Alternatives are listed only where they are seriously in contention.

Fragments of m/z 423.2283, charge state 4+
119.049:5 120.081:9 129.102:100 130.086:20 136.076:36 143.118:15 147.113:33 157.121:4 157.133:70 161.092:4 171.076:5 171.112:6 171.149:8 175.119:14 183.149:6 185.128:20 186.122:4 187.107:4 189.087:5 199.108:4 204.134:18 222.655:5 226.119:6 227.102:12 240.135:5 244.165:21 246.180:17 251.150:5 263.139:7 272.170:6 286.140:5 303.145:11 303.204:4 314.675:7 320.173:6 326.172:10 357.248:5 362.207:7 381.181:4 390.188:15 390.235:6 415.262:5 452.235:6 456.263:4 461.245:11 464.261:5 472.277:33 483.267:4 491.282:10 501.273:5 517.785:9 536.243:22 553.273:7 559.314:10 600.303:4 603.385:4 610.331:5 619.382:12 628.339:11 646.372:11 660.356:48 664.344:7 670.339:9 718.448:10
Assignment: YRTDKN(+0.98)GIIHTSVGK
Confidence: 0.99
Next best: -
Modifications: deamidation on N6
Formula: C73H120N22O24
Theoretical neutral mass: 1688.8846 Da
Matched intensity: 43%
Bond coverage: 10 of 14
Observed mass: 1688.884 Da
Labelled peaks: y1+ (147.113), y2+ (204.134), y3+ (303.204), y4+ (390.235), y5+ (491.282), y6+ (628.339), y6++ (314.675), y9++ (456.263), b2+ (320.173), b4+ (536.243), b5+ (664.344), b6++ (390.188), b10++ (600.303), y1-H2O+ (129.102), y1-NH3+ (130.086), y2-H2O+ (186.122), y2-NH3+ (187.107), y6-H2O+ (610.331), y7-H2O++ (362.207), b2-NH3+ (303.145), b6-H2O++ (381.181), int N(+0.98)GI (286.140), immonium Y (136.076)

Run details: The proteins underwent trypsin digestion. These are HCD spectra acquired on Q Exactive.